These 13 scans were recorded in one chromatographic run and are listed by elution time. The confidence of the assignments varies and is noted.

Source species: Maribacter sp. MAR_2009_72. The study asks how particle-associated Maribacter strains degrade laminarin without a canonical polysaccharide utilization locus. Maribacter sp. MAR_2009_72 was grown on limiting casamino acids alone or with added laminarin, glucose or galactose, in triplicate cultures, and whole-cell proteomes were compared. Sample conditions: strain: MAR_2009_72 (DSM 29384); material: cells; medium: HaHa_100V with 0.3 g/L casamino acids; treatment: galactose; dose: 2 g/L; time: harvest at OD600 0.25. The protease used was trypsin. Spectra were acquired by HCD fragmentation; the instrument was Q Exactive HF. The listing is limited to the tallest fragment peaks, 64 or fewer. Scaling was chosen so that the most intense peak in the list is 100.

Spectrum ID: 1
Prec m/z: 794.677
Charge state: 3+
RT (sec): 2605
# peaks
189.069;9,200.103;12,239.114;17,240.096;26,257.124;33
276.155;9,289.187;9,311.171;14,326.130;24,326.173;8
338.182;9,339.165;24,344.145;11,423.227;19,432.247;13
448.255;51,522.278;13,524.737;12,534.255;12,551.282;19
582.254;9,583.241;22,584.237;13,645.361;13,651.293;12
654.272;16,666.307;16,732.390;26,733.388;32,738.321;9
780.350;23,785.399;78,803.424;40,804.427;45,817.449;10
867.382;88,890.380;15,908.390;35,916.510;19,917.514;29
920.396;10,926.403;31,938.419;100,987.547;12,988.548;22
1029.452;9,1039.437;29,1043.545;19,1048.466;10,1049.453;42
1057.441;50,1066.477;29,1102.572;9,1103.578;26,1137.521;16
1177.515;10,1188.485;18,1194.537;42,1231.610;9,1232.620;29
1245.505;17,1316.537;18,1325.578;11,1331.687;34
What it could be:
  MGHPLDPSTMM(+15.99)GAQASSDQFEK picked at isotope +1, 65%
  MGHPLDPSTM(+15.99)MGAQASSDQFEK picked at isotope +1, 10%
  anything else, 25%
These differ only in where the modification sits.
Matched peaks under the best match:
* 189.069 = b2+
* 276.155 = y2+
* 326.130 = b3+
* 423.227 = y3+
* 534.255 = y4-NH3+
* 551.282 = y4+
* 651.293 = b6+
* 666.307 = y5+
* 1049.453 = b10-H2O+

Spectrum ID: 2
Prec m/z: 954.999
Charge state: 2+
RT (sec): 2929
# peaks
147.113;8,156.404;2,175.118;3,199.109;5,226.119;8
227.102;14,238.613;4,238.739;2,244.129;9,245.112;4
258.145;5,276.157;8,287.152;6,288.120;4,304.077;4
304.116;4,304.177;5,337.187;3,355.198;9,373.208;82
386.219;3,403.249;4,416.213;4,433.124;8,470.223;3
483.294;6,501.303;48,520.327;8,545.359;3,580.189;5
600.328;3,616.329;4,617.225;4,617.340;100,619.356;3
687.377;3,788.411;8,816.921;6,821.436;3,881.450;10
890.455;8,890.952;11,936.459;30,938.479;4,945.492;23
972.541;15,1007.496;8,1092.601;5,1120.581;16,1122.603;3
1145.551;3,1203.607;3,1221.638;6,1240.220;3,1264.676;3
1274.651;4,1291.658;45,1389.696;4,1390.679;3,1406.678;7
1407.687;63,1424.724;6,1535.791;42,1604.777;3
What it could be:
  FRVVN(+0.98)GFDAITADKPEK picked at isotope +1, 90%
Modifications: deamidation on N5
Matched peaks:
* 147.113 = y1+
* 199.109 = int. PE-CO
* 227.102 = int. PE
* 244.129 = int. DK
* 258.145 = y2-H2O+
* 276.157 = y2+
* 287.152 = b2-NH3+
* 288.120 = int. TAD
* 304.177 = b2+
* 355.198 = y3-H2O+
* 373.208 = y3+
* 386.219 = b3-NH3+
* 403.249 = b3+
* 416.213 = int. TADK
* 470.223 = int. DKPE
* 483.294 = y4-H2O+
* 501.303 = y4+
* 616.329 = y5+
* 617.340 = b5+
* 687.377 = y6+
* 788.411 = y7+
* 816.921 = b15++
* 821.436 = b7+
* 881.450 = b16++
* 936.459 = b8+
* 945.492 = precursor-H2O++
* 972.541 = y9+
* 1007.496 = b9+
* 1120.581 = b10+
* 1203.607 = b11-H2O+
* 1221.638 = b11+
* 1274.651 = b12-H2O+
* 1291.658 = y12+
* 1389.696 = b13-H2O+
* 1390.679 = b13-NH3+
* 1406.678 = y13+
* 1407.687 = b13+
* 1535.791 = b14+

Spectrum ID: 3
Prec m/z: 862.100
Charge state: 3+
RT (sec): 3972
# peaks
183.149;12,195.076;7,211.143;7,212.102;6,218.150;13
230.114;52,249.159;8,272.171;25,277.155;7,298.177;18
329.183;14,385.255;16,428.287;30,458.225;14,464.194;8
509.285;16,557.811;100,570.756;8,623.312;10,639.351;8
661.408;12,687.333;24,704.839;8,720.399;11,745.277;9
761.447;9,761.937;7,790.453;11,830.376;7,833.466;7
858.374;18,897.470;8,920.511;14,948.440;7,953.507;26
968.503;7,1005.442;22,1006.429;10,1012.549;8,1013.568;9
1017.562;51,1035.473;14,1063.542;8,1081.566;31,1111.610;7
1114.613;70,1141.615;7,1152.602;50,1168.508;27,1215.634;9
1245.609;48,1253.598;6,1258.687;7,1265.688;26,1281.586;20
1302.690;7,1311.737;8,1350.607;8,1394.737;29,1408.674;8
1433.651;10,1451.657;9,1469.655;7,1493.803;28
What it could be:
  YGTN(+0.98)GNHIFYLSTPPSLYEPIAK picked at isotope +1, 75%
  YGTNGN(+0.98)HIFYLSTPPSLYEPIAK picked at isotope +1, 15%
Matched peaks under the best match:
* 218.150 = y2+
* 298.177 = int. PSL
* 428.287 = y4+
* 509.285 = y9++
* 557.811 = y10++
* 687.333 = int. PPSLYE
* 720.399 = y6+
* 830.376 = a8+
* 858.374 = b8+
* 920.511 = y8+
* 1005.442 = b9+
* 1017.562 = y9+
* 1114.613 = y10+
* 1168.508 = b10+
* 1253.598 = a11+
* 1281.586 = b11+
* 1302.690 = y12+
* 1350.607 = b12-H2O+
* 1451.657 = b13-H2O+
* 1469.655 = b13+

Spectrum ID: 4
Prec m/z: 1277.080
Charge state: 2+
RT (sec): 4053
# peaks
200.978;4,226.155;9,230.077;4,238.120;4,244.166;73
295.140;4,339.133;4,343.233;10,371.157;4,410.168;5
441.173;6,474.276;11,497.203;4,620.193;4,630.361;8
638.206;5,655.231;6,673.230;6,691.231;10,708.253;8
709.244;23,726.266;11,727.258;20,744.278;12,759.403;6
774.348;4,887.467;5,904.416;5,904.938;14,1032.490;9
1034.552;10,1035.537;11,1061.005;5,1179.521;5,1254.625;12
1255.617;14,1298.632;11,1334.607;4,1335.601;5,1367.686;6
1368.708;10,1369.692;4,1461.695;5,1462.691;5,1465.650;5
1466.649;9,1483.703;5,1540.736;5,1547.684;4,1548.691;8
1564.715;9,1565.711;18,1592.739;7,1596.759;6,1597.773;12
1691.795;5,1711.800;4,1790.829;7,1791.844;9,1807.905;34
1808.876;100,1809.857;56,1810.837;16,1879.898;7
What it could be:
  DNSDGPSAPN(+0.98)GGDLGYFQEGVMVPK picked at isotope +1, 90%
Modifications: deamidation on N10
Matched peaks:
* 226.155 = y2-H2O+
* 230.077 = b2+
* 244.166 = y2+
* 343.233 = y3+
* 371.157 = int. SAPN(+0.98)
* 474.276 = y4+
* 630.361 = y6+
* 655.231 = b7-H2O+
* 673.230 = b7+
* 726.266 = b8-H2O+
* 727.258 = b8-NH3+
* 744.278 = b8+
* 759.403 = y7+
* 887.467 = y8+
* 904.938 = y17++
* 1032.490 = y20++
* 1034.552 = y9+
* 1061.005 = y21++
* 1254.625 = y11+
* 1367.686 = y12+
* 1596.759 = y15+
* 1597.773 = y15+ 13C
* 1711.800 = y16+
* 1790.829 = y17-H2O+
* 1791.844 = y17-NH3+
* 1808.876 = y17+
* 1879.898 = y18+

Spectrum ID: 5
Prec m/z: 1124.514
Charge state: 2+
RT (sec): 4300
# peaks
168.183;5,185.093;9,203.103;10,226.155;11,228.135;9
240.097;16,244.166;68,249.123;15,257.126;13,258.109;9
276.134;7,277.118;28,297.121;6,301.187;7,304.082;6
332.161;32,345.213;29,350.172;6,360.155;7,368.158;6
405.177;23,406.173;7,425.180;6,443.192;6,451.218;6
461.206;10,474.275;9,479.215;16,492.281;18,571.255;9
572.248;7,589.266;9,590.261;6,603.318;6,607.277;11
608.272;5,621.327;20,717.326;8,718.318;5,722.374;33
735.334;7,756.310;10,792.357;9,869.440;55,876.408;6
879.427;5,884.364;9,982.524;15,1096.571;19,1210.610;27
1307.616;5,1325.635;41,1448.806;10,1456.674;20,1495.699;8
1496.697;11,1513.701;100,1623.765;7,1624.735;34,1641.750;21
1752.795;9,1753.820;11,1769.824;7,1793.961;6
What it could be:
  TTFQ(+0.98)QQGMDNNIFTEFTPK, 99%
Modifications: deamidation on Q4; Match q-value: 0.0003
Matched peaks:
* 185.093 = b2-H2O+
* 203.103 = b2+
* 226.155 = y2-H2O+
* 228.135 = int. NI
* 244.166 = y2+
* 249.123 = int. TF
* 257.126 = int. QQ
* 258.109 = int. Q(+0.98)Q
* 277.118 = int. FQ(+0.98)
* 332.161 = b3-H2O+
* 345.213 = y3+
* 350.172 = b3+
* 405.177 = int. FQ(+0.98)Q
* 443.192 = int. Q(+0.98)QQG
* 451.218 = a4+
* 461.206 = b4-H2O+
* 474.275 = y4-H2O+
* 479.215 = b4+
* 492.281 = y4+
* 589.266 = b5-H2O+
* 603.318 = y5-H2O+
* 607.277 = b5+
* 621.327 = y5+
* 717.326 = b6-H2O+
* 722.374 = y6+
* 735.334 = b6+
* 792.357 = b7+
* 869.440 = y7+
* 876.408 = y15-H2O++
* 982.524 = y8+
* 1096.571 = y9+
* 1210.610 = y10+
* 1307.616 = y11-H2O+
* 1325.635 = y11+
* 1456.674 = y12+
* 1495.699 = y13-H2O+
* 1496.697 = y13-H2O+ 13C
* 1513.701 = y13+
* 1623.765 = y14-H2O+
* 1624.735 = y14-NH3+
* 1641.750 = y14+
* 1752.795 = y15-NH3+
* 1769.824 = y15+

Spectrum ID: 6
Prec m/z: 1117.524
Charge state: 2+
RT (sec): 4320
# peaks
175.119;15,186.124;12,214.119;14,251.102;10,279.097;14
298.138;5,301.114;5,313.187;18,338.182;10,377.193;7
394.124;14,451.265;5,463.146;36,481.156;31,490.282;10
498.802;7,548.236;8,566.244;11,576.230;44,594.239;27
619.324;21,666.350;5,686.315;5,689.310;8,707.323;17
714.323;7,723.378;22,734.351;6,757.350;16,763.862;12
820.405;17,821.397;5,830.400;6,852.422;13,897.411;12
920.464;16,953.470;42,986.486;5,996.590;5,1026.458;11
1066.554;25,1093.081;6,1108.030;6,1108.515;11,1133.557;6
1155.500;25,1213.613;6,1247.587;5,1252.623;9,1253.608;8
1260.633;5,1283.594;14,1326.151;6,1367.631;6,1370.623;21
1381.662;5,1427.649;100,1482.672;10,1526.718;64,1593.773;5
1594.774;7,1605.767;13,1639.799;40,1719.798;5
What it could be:
  DYDSIIVGSKEEYDEIMAR picked at isotope +1, 99%
Modifications: none; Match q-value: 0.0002
Matched peaks:
* 175.119 = y1+
* 251.102 = a2+
* 279.097 = b2+
* 377.193 = y3+
* 394.124 = b3+
* 463.146 = b4-H2O+
* 481.156 = b4+
* 490.282 = y4+
* 566.244 = a5+
* 576.230 = b5-H2O+
* 594.239 = b5+
* 619.324 = y5+
* 689.310 = b6-H2O+
* 707.323 = b6+
* 714.323 = y12++
* 734.351 = y6+
* 763.862 = y13++
* 820.405 = y14++
* 897.411 = y7+
* 920.464 = y16++
* 1026.458 = y8+
* 1108.515 = precursor-NH3++
* 1155.500 = y9+
* 1283.594 = y10+
* 1370.623 = y11+
* 1427.649 = y12+
* 1482.672 = b13-NH3+
* 1526.718 = y13+
* 1639.799 = y14+

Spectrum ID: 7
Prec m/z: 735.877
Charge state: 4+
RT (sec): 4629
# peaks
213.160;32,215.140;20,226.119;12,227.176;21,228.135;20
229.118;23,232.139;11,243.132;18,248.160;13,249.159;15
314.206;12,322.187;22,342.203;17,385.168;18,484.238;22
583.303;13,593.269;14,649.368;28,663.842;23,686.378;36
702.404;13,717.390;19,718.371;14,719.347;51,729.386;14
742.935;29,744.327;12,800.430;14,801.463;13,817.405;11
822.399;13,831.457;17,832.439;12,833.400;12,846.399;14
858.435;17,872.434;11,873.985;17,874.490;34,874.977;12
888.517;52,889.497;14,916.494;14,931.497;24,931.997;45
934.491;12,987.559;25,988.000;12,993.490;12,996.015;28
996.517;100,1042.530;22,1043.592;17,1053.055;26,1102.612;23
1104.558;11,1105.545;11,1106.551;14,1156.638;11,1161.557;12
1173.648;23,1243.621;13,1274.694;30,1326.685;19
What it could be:
  ETTAAVSIVAAEDLAAVPSGNIEQQLQGR picked at isotope +2, 40%
  anything else, 60%
Matched peaks:
* 232.139 = y2+
* 385.168 = b4-H2O+
* 663.842 = y12++
* 729.386 = y6+
* 832.439 = y16-NH3++
* 858.435 = y7+
* 996.517 = b11-H2O+
* 1326.685 = y12+

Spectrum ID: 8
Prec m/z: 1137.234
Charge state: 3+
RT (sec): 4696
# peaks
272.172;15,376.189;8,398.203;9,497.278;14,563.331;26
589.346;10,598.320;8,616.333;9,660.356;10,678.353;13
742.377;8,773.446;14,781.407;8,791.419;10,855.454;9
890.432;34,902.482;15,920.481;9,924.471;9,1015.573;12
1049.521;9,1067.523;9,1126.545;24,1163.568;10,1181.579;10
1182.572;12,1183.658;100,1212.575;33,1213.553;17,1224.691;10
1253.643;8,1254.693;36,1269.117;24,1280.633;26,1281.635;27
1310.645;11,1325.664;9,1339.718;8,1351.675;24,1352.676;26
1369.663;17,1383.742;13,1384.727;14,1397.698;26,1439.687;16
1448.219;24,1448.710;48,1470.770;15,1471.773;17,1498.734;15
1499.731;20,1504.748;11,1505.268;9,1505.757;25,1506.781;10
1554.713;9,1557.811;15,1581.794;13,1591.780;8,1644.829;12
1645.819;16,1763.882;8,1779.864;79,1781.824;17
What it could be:
  AGVSSLTGSLLGN(+0.98)GSTNIPKDEFNEEIDFLGAR, 95%
Modifications: deamidation on N13; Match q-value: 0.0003
Matched peaks:
* 376.189 = int. IDF
* 497.278 = b6-H2O+
* 563.331 = y5+
* 598.320 = b7-H2O+
* 616.333 = b7+
* 660.356 = y6-H2O+
* 678.353 = y6+
* 742.377 = b9-H2O+
* 855.454 = b10-H2O+
* 890.432 = y15++
* 902.482 = y8-H2O+
* 920.481 = y8+
* 1049.521 = y9+
* 1126.545 = y20++
* 1163.568 = y10+
* 1212.575 = y22++
* 1269.117 = y23++
* 1310.645 = y11+
* 1325.664 = y24++
* 1397.698 = y26++
* 1439.687 = y12+
* 1448.219 = y27++
* 1448.710 = y27++ 13C
* 1499.731 = b17-H2O+
* 1504.748 = y28++
* 1554.713 = y13+
* 1591.780 = y30++
* 1779.864 = y15+

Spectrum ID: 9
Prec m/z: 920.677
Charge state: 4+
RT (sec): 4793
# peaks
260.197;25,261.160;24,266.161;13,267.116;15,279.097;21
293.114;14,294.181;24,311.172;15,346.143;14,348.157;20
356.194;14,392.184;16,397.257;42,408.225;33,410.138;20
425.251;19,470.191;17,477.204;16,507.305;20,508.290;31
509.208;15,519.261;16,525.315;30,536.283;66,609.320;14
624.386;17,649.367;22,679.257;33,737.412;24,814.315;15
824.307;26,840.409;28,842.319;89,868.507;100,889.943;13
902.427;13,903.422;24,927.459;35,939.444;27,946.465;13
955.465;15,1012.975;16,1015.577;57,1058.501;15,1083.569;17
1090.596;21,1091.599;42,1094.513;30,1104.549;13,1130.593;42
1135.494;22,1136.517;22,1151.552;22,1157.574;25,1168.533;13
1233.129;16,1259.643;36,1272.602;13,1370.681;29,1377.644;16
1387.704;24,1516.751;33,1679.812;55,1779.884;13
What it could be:
  FAEESDYPPVNQLYDMVYEQEDFPFVQHKI picked at isotope +2, 85%
  FAEESDYPPVN(+0.98)QLYDMVYEQEDFPFVQHKI picked at isotope +1, 10%
Either deamidation, or the instrument picked a heavier isotope.
Modifications: none; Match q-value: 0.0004
Matched peaks under the best match:
* 260.197 = y2+
* 266.161 = int. HK
* 279.097 = int. DY
* 293.114 = int. YE
* 294.181 = int. PPV
* 311.172 = int. PVN
* 346.143 = int. DMV
* 348.157 = b3+
* 356.194 = int. NQL
* 392.184 = int. LYD
* 397.257 = y3+
* 408.225 = int. PPVN
* 410.138 = int. YDM
* 477.204 = b4+
* 507.305 = y4-H2O+
* 508.290 = y8++
* 509.208 = int. YDMV
* 519.261 = int. NQLY
* 525.315 = y4+
* 536.283 = int. PPVNQ
* 609.320 = int. PFVQH
* 624.386 = y5+
* 649.367 = int. PPVNQL
* 679.257 = b6+
* 737.412 = int. PFVQHK
* 824.307 = b7-H2O+
* 840.409 = y13++
* 842.319 = b7+
* 868.507 = y7+
* 889.943 = y14++
* 946.465 = y15-H2O++
* 955.465 = y15++
* 1012.975 = y16++
* 1015.577 = y8+
* 1094.513 = y17++
* 1130.593 = y9+
* 1135.494 = b10+
* 1259.643 = y10+
* 1370.681 = y11-NH3+
* 1387.704 = y11+
* 1516.751 = y12+
* 1679.812 = y13+

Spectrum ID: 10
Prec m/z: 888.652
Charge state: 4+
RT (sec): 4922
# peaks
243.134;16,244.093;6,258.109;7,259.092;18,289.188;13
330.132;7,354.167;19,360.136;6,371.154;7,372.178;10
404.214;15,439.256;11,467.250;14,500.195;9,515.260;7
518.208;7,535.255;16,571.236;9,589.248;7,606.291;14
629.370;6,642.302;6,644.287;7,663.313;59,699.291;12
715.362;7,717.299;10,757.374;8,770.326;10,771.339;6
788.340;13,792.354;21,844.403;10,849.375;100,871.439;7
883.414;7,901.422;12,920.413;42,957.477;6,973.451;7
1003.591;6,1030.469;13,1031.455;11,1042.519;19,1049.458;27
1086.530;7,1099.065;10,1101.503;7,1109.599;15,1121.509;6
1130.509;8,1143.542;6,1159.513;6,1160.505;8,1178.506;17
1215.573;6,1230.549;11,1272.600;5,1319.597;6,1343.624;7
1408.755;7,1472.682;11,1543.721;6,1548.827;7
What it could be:
  SATEEAGAALEEAGESLKEAGEELEEAGEGAMDAAK picked at isotope +1, 99%
Modifications: none; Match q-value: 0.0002
Matched peaks:
* 243.134 = int. LE
* 244.093 = int. GEG
* 258.109 = int. EAG
* 259.092 = int. EE
* 289.188 = y3+
* 330.132 = int. EEA
* 354.167 = int. LEE-H2O
* 371.154 = b4-H2O+
* 372.178 = int. LEE
* 404.214 = y4+
* 500.195 = b5-H2O+
* 518.208 = b5+
* 535.255 = y5+
* 571.236 = b6-H2O+
* 589.248 = b6+
* 606.291 = y6+
* 663.313 = y7+
* 699.291 = b8-H2O+
* 717.299 = b8+
* 770.326 = b9-H2O+
* 788.340 = b9+
* 792.354 = y8+
* 849.375 = y9+
* 883.414 = b10-H2O+
* 901.422 = b10+
* 920.413 = y10+
* 1030.469 = b11+
* 1031.455 = y11-H2O+
* 1049.458 = y11+
* 1121.509 = b23-H2O++
* 1130.509 = b23++
* 1159.513 = b12+
* 1178.506 = y12+
* 1230.549 = b13+
* 1472.682 = y30-H2O++

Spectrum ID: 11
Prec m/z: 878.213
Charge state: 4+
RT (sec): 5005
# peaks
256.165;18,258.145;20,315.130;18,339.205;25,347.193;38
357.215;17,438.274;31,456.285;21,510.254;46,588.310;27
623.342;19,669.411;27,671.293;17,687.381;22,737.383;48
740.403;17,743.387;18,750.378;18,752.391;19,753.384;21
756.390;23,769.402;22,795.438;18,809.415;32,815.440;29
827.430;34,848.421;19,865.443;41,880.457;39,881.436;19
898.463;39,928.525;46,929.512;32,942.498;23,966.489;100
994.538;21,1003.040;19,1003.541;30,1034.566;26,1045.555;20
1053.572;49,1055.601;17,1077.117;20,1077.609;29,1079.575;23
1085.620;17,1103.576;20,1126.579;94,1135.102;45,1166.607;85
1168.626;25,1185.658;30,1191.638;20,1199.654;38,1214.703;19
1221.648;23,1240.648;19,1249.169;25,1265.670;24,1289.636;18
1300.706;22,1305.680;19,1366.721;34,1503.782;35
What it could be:
  LAATVGDQAALDIYTFLLQHTVSITQNLYAEK picked at isotope +2, 99%
Modifications: none; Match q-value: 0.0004
Matched peaks:
* 256.165 = b3+
* 258.145 = y2-H2O+
* 315.130 = int. DQA
* 339.205 = b4-H2O+
* 347.193 = y3+
* 357.215 = b4+
* 438.274 = b5-H2O+
* 456.285 = b5+
* 510.254 = y4+
* 623.342 = y5+
* 737.383 = y6+
* 743.387 = y13-H2O++
* 752.391 = y13++
* 756.390 = b8+
* 809.415 = b9-H2O+
* 827.430 = b9+
* 848.421 = y7-NH3+
* 865.443 = y7+
* 880.457 = b10-H2O+
* 881.436 = b10-NH3+
* 898.463 = b10+
* 929.512 = y16++
* 966.489 = y8+
* 994.538 = b11-NH3+
* 1003.040 = y17++
* 1003.541 = y17++ 13C
* 1053.572 = y18++
* 1079.575 = y9+
* 1126.579 = b12+
* 1135.102 = y19++
* 1166.607 = y10+
* 1191.638 = y20++
* 1221.648 = b13-H2O+
* 1240.648 = y21-NH3++
* 1249.169 = y21++
* 1265.670 = y11+
* 1305.680 = y22++
* 1366.721 = y12+
* 1503.782 = b15+

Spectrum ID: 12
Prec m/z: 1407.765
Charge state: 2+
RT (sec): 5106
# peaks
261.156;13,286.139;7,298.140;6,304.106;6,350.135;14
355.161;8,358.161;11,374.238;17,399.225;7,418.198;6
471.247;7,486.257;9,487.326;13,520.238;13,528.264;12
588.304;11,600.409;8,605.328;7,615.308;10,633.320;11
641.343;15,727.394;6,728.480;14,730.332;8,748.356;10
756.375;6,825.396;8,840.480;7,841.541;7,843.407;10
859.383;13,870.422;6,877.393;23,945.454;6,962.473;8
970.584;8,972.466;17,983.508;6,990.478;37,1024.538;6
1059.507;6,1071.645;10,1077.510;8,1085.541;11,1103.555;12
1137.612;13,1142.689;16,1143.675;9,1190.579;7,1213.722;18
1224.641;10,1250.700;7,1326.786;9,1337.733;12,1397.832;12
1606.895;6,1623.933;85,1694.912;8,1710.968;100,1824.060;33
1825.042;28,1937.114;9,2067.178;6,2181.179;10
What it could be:
  FSDLGIDELISPEALAATEIQLLLNK picked at isotope +1, 99%
Modifications: none; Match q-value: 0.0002
Matched peaks:
* 261.156 = y2+
* 286.139 = int. DLG
* 298.140 = int. PEA
* 350.135 = b3+
* 358.161 = int. IDE
* 374.238 = y3+
* 399.225 = int. DLGI
* 471.247 = int. IDEL
* 487.326 = y4+
* 520.238 = b5+
* 600.409 = y5+
* 605.328 = a6+
* 615.308 = b6-H2O+
* 633.320 = b6+
* 728.480 = y6+
* 730.332 = b7-H2O+
* 748.356 = b7+
* 841.541 = y7+
* 859.383 = b8-H2O+
* 877.393 = b8+
* 970.584 = y8+
* 972.466 = b9-H2O+
* 990.478 = b9+
* 1071.645 = y9+
* 1085.541 = b10-H2O+
* 1103.555 = b10+
* 1142.689 = y10+
* 1190.579 = b11+
* 1213.722 = y11+
* 1326.786 = y12+
* 1397.832 = y13+
* 1606.895 = y15-NH3+
* 1623.933 = y15+
* 1710.968 = y16+
* 1824.060 = y17+
* 1937.114 = y18+
* 2181.179 = y20+

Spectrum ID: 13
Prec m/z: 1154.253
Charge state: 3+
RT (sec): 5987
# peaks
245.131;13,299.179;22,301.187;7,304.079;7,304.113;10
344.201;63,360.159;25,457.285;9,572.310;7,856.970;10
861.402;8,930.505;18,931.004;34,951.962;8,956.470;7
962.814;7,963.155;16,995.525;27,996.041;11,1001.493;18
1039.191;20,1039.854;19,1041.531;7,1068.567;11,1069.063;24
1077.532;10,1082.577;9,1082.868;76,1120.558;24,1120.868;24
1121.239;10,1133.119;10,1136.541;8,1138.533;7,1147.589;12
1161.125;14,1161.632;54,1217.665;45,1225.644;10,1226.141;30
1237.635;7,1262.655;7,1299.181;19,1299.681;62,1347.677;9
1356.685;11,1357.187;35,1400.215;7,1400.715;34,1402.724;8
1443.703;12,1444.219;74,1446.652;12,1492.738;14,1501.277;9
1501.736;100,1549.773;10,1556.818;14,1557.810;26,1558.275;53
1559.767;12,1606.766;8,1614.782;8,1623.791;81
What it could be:
  VIMIDSSDFEGKFEFRPLEPGYGLTVGN(+0.98)ALR picked at isotope +2, 90%
Modifications: deamidation on N28
Matched peaks:
* 245.131 = int. IM
* 344.201 = b3+
* 360.159 = int. MID
* 457.285 = b4+
* 572.310 = b5+
* 861.402 = b8+
* 931.004 = y17++
* 995.525 = y18++
* 1039.191 = y28+++
* 1069.063 = y19++
* 1082.868 = y29+++
* 1120.558 = y30+++
* 1133.119 = y20++
* 1147.589 = precursor-H2O+++
* 1161.632 = y21++
* 1226.141 = y22++
* 1299.681 = y23++
* 1347.677 = y13+
* 1357.187 = y24++
* 1400.715 = y25++
* 1444.219 = y26++
* 1492.738 = y27-H2O++
* 1501.736 = y27++
* 1549.773 = y28-NH3++
* 1557.810 = y15+
* 1558.275 = y28++
* 1614.782 = y29-H2O++
* 1623.791 = y29++